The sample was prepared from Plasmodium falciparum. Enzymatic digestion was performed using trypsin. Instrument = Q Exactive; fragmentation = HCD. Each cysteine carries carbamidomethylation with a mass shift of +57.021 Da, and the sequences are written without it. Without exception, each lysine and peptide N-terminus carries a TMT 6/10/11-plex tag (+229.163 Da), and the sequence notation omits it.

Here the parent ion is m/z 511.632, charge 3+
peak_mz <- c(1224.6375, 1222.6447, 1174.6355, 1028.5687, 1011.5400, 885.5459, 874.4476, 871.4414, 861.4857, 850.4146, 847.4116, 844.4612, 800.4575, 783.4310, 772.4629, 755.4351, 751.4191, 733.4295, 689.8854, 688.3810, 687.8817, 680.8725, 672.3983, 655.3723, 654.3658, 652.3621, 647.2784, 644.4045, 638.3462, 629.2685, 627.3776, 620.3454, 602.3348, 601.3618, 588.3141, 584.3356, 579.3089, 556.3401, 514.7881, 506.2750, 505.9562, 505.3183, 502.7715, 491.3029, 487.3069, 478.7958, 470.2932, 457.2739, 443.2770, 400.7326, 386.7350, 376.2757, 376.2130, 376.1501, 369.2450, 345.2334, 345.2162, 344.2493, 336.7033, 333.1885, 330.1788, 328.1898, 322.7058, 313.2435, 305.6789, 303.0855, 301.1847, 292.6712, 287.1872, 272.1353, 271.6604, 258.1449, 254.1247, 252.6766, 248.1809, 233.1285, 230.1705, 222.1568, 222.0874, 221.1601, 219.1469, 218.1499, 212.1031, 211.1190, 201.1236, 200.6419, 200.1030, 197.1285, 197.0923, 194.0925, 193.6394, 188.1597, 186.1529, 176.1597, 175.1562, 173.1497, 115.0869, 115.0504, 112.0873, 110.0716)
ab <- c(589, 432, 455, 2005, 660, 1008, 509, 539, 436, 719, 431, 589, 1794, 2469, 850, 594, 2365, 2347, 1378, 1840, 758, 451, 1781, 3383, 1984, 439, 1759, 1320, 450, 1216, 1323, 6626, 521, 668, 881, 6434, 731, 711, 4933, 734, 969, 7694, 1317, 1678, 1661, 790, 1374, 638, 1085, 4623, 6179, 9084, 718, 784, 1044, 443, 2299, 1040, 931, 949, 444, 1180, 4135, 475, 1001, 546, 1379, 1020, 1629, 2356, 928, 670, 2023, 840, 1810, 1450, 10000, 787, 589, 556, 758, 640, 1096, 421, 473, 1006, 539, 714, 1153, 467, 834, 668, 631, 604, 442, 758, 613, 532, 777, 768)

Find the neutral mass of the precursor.
With 1.00728 as the proton mass, (m/z − 1.00728) × 3 = 1531.874 Da.

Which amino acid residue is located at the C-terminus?
Lysine, K.

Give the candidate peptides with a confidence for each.
RTNAQLDEK [high, 99%]

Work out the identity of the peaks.
112.0873 immonium R-NH3 | 193.6394 b(1)++ | 200.1030 internal AQ | 230.1705 intact tag | 292.6712 b(3)-NH3++ | 301.1847 b(3)++ | 328.1898 b(4)-NH3++ | 336.7033 b(4)++ | 376.2757 y(1) | 400.7326 b(5)++ | 457.2739 b(6)++ | 470.2932 b(2)-NH3 | 487.3069 y(2)-H2O | 505.3183 y(2) | 505.9562 precursor-NH3+++ | 506.2750 b(7)-NH3++ | 514.7881 b(7)++ | 579.3089 b(8)++ | 584.3356 b(3)-NH3 | 601.3618 b(3) | 602.3348 y(3)-H2O | 620.3454 y(3) | 644.4045 a(4) | 655.3723 b(4)-NH3 | 672.3983 b(4) | 733.4295 y(4) | 772.4629 a(5) | 783.4310 b(5)-NH3 | 800.4575 b(5) | 844.4612 y(5)-NH3 | 861.4857 y(5) | 1011.5400 b(7)-NH3 | 1028.5687 b(7)

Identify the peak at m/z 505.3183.
The signal at m/z 505.3183 is annotated y(2): the last 2 residues (EK), charge 1+.

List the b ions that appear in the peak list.
b1, b3, b4, b5, b6, b7 and b8.